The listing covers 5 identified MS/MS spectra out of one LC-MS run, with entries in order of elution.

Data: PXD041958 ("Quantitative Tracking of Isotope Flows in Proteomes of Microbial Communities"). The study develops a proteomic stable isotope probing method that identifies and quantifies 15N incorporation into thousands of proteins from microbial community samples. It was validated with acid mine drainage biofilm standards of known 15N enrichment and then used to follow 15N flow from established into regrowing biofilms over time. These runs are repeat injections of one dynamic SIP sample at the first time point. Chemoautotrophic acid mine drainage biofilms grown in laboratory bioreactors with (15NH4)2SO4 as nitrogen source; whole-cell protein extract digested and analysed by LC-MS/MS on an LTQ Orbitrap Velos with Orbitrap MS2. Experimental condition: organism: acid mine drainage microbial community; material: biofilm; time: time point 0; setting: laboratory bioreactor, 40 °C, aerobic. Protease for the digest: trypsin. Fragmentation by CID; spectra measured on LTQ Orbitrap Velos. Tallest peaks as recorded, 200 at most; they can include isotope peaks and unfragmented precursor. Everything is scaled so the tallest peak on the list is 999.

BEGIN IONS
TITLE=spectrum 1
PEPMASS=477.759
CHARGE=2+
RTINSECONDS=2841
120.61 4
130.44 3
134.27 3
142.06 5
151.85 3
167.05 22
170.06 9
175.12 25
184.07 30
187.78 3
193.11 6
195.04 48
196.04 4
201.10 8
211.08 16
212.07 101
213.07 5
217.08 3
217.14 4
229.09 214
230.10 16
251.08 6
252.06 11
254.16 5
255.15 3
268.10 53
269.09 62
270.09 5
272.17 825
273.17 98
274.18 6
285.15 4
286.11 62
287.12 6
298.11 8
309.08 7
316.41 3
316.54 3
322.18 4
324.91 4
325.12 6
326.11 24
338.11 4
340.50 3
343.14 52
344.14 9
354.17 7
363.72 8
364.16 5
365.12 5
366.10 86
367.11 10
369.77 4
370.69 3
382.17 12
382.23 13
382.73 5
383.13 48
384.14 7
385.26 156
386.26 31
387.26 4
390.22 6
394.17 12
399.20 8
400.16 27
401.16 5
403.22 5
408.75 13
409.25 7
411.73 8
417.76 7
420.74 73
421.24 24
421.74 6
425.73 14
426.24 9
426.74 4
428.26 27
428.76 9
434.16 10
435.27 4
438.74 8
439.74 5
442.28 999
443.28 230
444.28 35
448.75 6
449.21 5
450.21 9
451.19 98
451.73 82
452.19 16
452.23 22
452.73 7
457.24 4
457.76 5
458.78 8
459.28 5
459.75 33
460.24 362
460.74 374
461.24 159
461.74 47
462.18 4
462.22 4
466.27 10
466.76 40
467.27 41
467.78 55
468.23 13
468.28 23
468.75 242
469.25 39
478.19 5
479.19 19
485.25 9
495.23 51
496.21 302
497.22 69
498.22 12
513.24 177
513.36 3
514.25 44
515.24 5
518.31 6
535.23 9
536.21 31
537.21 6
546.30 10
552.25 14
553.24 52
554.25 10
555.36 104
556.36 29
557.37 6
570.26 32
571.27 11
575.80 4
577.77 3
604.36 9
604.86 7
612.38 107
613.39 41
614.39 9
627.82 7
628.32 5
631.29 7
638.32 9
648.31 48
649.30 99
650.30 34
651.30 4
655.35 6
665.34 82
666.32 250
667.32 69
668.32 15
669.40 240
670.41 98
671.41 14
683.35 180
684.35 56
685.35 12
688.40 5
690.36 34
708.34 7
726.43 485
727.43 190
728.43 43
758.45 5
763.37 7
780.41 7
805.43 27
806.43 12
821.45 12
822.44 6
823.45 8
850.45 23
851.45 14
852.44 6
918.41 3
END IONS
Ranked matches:
1) NNGGGIGLPR (prob. 99%)
Cleavages seen: 9 of 9
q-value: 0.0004
Interpreted peaks:
- 175.12: y1
- 272.17: y2
- 385.26: y3
- 442.28: y4
- 555.36: y5
- 612.38: y6
- 669.40: y7
- 726.43: y8
- 363.72: y8^2
- 420.74: y9^2
- 229.09: b2
- 286.11: b3
- 343.14: b4
- 400.16: b5
- 513.24: b6
- 570.26: b7
- 683.35: b8
- 254.16: y2-18
- 255.15: y2-17
- 823.45: y9-17
- 211.08: b2-18
- 212.07: b2-17
- 268.10: b3-18
- 269.09: b3-17
- 325.12: b4-18
- 326.11: b4-17
- 383.13: b5-17
- 495.23: b6-18
- 496.21: b6-17
- 552.25: b7-18
- 553.24: b7-17
- 665.34: b8-18
- 666.32: b8-17
- 763.37: b9-17
- 201.10: a2
- 485.25: a6
- 655.35: a8
- 468.75: precursor-18^2
- 285.15: GGGI internal
- 213.07: b2-17 M+1
- 230.10: b2 M+1
- 270.09: b3-17 M+1
- 273.17: y2 M+1
- 274.18: y2 M+2
- 287.12: b3 M+1
- 344.14: b4 M+1
- 384.14: b5-17 M+1
- 386.26: y3 M+1
- 421.24: y9^2 M+1
- 421.74: y9^2 M+2
- 443.28: y4 M+1
- 444.28: y4 M+2
- 469.25: precursor-18^2 M+1
- 497.22: b6-17 M+1
- 498.22: b6-17 M+2
- 514.25: b6 M+1
- 556.36: y5 M+1
- 557.37: y5 M+2
- 571.27: b7 M+1
- 613.39: y6 M+1
- 614.39: y6 M+2
- 667.32: b8-17 M+1
- 668.32: b8-17 M+2
- 670.41: y7 M+1
- 671.41: y7 M+2
- 684.35: b8 M+1
- 685.35: b8 M+2
- 727.43: y8 M+1
- 728.43: y8 M+2

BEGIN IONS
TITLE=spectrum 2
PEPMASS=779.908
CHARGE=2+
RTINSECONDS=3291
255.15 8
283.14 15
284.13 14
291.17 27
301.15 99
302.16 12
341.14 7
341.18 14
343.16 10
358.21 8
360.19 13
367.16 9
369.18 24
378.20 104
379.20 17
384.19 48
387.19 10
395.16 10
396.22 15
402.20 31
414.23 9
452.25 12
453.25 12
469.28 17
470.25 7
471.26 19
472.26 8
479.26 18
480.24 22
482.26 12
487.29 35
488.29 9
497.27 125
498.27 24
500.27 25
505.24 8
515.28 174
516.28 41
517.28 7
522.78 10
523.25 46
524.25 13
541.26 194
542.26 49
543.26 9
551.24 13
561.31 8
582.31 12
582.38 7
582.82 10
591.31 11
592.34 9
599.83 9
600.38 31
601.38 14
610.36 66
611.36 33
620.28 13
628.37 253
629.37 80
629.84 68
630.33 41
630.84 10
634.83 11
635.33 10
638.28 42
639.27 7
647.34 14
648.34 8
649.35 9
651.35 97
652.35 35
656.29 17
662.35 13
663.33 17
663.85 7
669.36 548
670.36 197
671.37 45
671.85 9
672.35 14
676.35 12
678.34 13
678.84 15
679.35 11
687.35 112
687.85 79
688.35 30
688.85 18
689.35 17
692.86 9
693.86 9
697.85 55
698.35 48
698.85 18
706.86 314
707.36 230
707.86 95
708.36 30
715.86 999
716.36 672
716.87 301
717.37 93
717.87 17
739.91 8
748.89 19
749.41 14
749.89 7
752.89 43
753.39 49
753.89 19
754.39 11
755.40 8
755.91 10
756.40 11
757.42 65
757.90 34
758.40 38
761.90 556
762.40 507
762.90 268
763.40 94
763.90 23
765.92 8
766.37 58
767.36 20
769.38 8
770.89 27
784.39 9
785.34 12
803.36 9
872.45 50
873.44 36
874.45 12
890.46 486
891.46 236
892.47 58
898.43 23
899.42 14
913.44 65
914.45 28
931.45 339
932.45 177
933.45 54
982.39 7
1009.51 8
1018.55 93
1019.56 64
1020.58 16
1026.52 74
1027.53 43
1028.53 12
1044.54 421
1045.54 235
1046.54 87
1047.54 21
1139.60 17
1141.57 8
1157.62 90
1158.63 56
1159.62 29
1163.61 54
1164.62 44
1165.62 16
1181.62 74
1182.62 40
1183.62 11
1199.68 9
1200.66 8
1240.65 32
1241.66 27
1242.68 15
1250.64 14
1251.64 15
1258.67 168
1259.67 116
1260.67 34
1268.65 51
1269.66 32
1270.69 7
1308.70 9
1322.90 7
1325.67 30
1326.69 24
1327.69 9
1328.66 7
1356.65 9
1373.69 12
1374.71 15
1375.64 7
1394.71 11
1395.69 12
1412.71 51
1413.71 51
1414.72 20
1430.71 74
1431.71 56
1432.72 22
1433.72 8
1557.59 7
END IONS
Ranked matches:
1) KGDTILFDKYSGSK (prob. 99%)
Cleavages seen: 13 of 13
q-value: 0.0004
Interpreted peaks:
- 291.17: y3
- 378.20: y4
- 541.26: y5
- 669.36: y6
- 784.39: y7
- 931.45: y8
- 1044.54: y9
- 522.78: y9^2
- 1157.62: y10
- 1258.67: y11
- 629.84: y11^2
- 1373.69: y12
- 687.35: y12^2
- 1430.71: y13
- 715.86: y13^2
- 301.15: b3
- 402.20: b4
- 515.28: b5
- 628.37: b6
- 890.46: b8
- 1018.55: b9
- 1181.62: b10
- 591.31: b10^2
- 1268.65: b11
- 634.83: b11^2
- 1325.67: b12
- 663.33: b12^2
- 1412.71: b13
- 706.86: b13^2
- 360.19: y4-18
- 523.25: y5-18
- 651.35: y6-18
- 766.37: y7-18
- 913.44: y8-18
- 1026.52: y9-18
- 1139.60: y10-18
- 1240.65: y11-18
- 678.34: y12-18^2
- 678.84: y12-17^2
- 283.14: b3-18
- 284.13: b3-17
- 384.19: b4-18
- 497.27: b5-18
- 610.36: b6-18
- 757.42: b7-18
- 758.40: b7-17
- 872.45: b8-18
- 873.44: b8-17
- 1163.61: b10-18
- 582.31: b10-18^2
- 1250.64: b11-18
- 1395.69: b13-17
- 697.85: b13-18^2
- 487.29: a5
- 387.19: GDTI internal
- 395.16: YSGS internal
- 302.16: b3 M+1
- 379.20: y4 M+1
- 488.29: a5 M+1
- 498.27: b5-18 M+1
- 516.28: b5 M+1
- 524.25: y5-18 M+1
- 542.26: y5 M+1
- 543.26: y5 M+2
- 611.36: b6-18 M+1
- 629.37: b6 M+1
- 630.33: y11^2 M+1
- 630.84: y11^2 M+2
- 635.33: b11^2 M+1
- 652.35: y6-18 M+1
- 670.36: y6 M+1
- 671.37: y6 M+2
- 679.35: y12-17^2 M+1
- 687.85: y12^2 M+1
- 688.35: y12^2 M+2
- 688.85: y12^2 M+3
- 698.35: b13-18^2 M+1
- 698.85: b13-18^2 M+2
- 707.36: b13^2 M+1
- 707.86: b13^2 M+2
- 708.36: b13^2 M+3
- 716.36: y13^2 M+1
- 716.87: y13^2 M+2
- 717.37: y13^2 M+3
- 891.46: b8 M+1
- 892.47: b8 M+2
- 914.45: y8-18 M+1
- 932.45: y8 M+1
- 933.45: y8 M+2
- 1019.56: b9 M+1
- 1027.53: y9-18 M+1
- 1028.53: y9-18 M+2
- 1045.54: y9 M+1
- 1046.54: y9 M+2
- 1047.54: y9 M+3
- 1158.63: y10 M+1
- 1164.62: b10-18 M+1
- 1165.62: b10-18 M+2
- 1182.62: b10 M+1
- 1183.62: b10 M+2
- 1241.66: y11-18 M+1
- 1251.64: b11-18 M+1
- 1259.67: y11 M+1
- 1260.67: y11 M+2
- 1269.66: b11 M+1
- 1413.71: b13 M+1
- 1414.72: b13 M+2
- 1431.71: y13 M+1
- 1432.72: y13 M+2
- 1433.72: y13 M+3

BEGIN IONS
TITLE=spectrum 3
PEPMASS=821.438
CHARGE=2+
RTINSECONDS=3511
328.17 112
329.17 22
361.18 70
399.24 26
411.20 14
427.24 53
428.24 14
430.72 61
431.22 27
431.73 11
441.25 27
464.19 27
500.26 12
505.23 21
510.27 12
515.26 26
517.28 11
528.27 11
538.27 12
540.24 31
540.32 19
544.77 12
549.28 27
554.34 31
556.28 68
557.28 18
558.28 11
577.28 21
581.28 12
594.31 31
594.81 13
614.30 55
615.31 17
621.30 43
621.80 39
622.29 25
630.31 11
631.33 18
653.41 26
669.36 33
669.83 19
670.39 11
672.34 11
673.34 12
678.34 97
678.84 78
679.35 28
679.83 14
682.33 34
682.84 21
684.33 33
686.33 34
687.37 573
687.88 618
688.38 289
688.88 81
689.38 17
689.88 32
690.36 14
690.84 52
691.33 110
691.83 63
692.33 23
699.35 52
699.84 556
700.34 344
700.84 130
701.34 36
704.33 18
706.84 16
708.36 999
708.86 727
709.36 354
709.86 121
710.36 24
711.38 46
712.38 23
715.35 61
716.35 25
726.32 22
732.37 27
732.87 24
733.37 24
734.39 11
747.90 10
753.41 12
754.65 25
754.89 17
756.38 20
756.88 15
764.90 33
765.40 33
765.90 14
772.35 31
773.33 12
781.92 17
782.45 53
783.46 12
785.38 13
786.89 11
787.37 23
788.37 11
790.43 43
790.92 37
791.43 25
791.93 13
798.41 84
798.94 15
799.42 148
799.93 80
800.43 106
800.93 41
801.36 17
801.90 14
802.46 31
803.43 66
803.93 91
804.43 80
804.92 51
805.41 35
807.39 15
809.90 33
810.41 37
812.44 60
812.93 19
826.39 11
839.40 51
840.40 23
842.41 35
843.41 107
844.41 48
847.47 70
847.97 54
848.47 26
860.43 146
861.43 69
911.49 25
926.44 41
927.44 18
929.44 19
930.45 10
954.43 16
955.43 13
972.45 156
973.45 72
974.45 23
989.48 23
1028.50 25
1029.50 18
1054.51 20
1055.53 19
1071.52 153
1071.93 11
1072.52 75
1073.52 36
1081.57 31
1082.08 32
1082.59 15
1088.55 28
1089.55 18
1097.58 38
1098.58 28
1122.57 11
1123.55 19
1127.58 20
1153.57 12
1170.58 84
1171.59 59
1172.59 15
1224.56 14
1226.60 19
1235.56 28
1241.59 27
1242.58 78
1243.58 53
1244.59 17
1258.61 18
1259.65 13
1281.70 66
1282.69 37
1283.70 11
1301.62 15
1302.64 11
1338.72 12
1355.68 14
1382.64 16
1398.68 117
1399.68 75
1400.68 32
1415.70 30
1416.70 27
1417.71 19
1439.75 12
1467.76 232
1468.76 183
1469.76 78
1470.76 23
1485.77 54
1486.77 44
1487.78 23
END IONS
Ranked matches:
1) LIPMVVEQTNRGER (prob. 99%)
Cleavages seen: 12 of 13
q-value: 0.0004
Interpreted peaks:
- 361.18: y3
- 517.28: y4
- 631.33: y5
- 732.37: y6
- 860.43: y7
- 430.72: y7^2
- 989.48: y8
- 1088.55: y9
- 544.77: y9^2
- 594.31: y10^2
- 1415.70: y12
- 708.36: y12^2
- 764.90: y13^2
- 554.34: b5
- 653.41: b6
- 782.45: b7
- 1281.70: b11
- 1338.72: b12
- 1467.76: b13
- 500.26: y4-17
- 614.30: y5-17
- 715.35: y6-17
- 842.41: y7-18
- 843.41: y7-17
- 972.45: y8-17
- 1071.52: y9-17
- 1170.58: y10-17
- 1301.62: y11-17
- 1398.68: y12-17
- 699.35: y12-18^2
- 699.84: y12-17^2
- 756.38: y13-17^2
- 812.44: precursor-18^2
- 328.17: PMV internal
- 427.24: PMVV internal
- 441.25: IPMV internal
- 556.28: PMVVE internal
- 329.17: PMV internal M+1
- 428.24: PMVV internal M+1
- 431.22: y7^2 M+1
- 431.73: y7^2 M+2
- 615.31: y5-17 M+1
- 700.34: y12-17^2 M+1
- 700.84: y12-17^2 M+2
- 701.34: y12-17^2 M+3
- 708.86: y12^2 M+1
- 709.36: y12^2 M+2
- 709.86: y12^2 M+3
- 716.35: y6-17 M+1
- 756.88: y13-17^2 M+1
- 765.40: y13^2 M+1
- 765.90: y13^2 M+2
- 783.46: b7 M+1
- 812.93: precursor-18^2 M+1
- 844.41: y7-17 M+1
- 861.43: y7 M+1
- 973.45: y8-17 M+1
- 974.45: y8-17 M+2
- 1072.52: y9-17 M+1
- 1073.52: y9-17 M+2
- 1089.55: y9 M+1
- 1171.59: y10-17 M+1
- 1172.59: y10-17 M+2
- 1399.68: y12-17 M+1
- 1400.68: y12-17 M+2
- 1416.70: y12 M+1
- 1417.71: y12 M+2
- 1468.76: b13 M+1
- 1469.76: b13 M+2
- 1470.76: b13 M+3

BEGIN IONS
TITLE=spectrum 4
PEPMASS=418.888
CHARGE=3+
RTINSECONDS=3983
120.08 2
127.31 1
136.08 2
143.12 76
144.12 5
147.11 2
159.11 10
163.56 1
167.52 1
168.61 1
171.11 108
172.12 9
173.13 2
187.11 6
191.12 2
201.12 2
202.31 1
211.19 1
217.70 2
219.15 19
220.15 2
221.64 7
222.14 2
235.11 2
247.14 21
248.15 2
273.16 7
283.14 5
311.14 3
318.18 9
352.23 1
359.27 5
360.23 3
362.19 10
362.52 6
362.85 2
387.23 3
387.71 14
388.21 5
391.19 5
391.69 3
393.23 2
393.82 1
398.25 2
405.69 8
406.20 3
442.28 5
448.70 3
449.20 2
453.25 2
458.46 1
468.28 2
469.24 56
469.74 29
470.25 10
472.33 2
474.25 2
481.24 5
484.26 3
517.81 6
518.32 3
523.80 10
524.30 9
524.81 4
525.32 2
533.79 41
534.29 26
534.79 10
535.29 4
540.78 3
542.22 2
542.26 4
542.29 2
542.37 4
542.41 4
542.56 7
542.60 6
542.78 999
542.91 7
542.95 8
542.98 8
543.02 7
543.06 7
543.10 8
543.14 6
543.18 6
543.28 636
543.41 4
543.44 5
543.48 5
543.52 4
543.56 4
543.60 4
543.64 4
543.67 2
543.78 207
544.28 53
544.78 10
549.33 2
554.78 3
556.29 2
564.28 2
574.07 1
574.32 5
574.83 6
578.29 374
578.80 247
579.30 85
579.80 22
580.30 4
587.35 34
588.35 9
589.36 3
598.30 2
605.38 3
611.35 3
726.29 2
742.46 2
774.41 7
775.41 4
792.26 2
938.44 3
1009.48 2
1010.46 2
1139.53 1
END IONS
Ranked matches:
1) VAFYYHDLVK (prob. 90%)
Cleavages seen: 9 of 9
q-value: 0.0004
Interpreted peaks:
- 147.11: y1
- 359.27: y3
- 611.35: y5
- 774.41: y6
- 387.71: y6^2
- 469.24: y7^2
- 542.78: y8^2
- 362.19: y8^3
- 578.29: y9^2
- 171.11: b2
- 318.18: b3
- 481.24: b4
- 391.19: b6^2
- 448.70: b7^2
- 1009.48: b8
- 143.12: a2
- 120.08: F immonium
- 136.08: Y immonium
- 144.12: a2 M+1
- 172.12: b2 M+1
- 362.52: y8^3 M+1
- 362.85: y8^3 M+2
- 388.21: y6^2 M+1
- 391.69: b6^2 M+1
- 449.20: b7^2 M+1
- 469.74: y7^2 M+1
- 470.25: y7^2 M+2
- 578.80: y9^2 M+1
- 579.30: y9^2 M+2
- 579.80: y9^2 M+3
- 775.41: y6 M+1

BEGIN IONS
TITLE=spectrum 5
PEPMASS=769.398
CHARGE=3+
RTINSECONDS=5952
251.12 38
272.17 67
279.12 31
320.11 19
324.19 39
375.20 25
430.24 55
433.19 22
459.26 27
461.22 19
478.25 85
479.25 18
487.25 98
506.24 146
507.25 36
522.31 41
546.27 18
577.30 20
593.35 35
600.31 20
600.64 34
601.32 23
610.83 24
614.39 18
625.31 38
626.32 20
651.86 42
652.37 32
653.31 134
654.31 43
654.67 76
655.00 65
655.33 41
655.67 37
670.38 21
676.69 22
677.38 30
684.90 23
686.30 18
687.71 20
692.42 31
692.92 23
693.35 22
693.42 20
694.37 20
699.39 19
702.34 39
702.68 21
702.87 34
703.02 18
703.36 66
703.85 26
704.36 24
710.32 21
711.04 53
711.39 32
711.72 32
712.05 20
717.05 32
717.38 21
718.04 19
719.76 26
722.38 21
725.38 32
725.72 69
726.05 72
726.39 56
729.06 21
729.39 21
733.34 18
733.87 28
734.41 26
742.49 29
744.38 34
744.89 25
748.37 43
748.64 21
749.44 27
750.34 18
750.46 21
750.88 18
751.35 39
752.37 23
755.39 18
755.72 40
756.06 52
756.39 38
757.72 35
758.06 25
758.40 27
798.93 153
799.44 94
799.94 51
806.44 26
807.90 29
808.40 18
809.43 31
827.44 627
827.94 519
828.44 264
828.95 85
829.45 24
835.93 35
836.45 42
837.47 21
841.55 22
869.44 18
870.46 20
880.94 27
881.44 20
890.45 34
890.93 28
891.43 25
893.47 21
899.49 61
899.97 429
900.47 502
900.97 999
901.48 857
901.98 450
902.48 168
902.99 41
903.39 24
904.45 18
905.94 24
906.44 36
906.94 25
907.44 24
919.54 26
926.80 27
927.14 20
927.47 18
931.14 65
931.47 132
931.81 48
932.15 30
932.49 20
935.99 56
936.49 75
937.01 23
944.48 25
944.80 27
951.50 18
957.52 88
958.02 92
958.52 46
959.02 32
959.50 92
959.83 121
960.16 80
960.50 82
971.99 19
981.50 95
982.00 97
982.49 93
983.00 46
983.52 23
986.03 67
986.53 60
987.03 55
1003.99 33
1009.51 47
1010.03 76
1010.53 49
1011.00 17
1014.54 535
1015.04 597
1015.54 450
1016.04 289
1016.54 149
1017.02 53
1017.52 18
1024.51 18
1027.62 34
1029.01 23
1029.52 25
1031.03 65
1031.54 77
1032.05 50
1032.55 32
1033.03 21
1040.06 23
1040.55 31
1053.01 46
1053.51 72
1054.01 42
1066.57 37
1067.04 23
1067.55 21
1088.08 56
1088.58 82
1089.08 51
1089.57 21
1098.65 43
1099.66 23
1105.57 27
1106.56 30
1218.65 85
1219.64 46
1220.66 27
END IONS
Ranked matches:
1) MFGGLFGGGDIEILPQELKER (prob. 90%)
Cleavages seen: 8 of 20
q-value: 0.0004
Interpreted peaks:
- 899.49: y7
- 798.93: y14^2
- 827.44: y15^2
- 900.97: y16^2
- 957.52: y17^2
- 986.03: y18^2
- 1014.54: y19^2
- 676.69: y19^3
- 1088.08: y20^2
- 725.72: y20^3
- 279.12: b2
- 506.24: b5
- 653.31: b6
- 251.12: a2
- 478.25: a5
- 625.31: a6
- 375.20: FGGL internal
- 479.25: a5 M+1
- 507.25: b5 M+1
- 626.32: a6 M+1
- 726.05: y20^3 M+1
- 726.39: y20^3 M+2
- 799.44: y14^2 M+1
- 799.94: y14^2 M+2
- 827.94: y15^2 M+1
- 828.44: y15^2 M+2
- 828.95: y15^2 M+3
- 901.48: y16^2 M+1
- 901.98: y16^2 M+2
- 902.48: y16^2 M+3
- 958.02: y17^2 M+1
- 958.52: y17^2 M+2
- 959.02: y17^2 M+3
- 986.53: y18^2 M+1
- 987.03: y18^2 M+2
- 1015.04: y19^2 M+1
- 1015.54: y19^2 M+2
- 1016.04: y19^2 M+3
- 1088.58: y20^2 M+1
- 1089.08: y20^2 M+2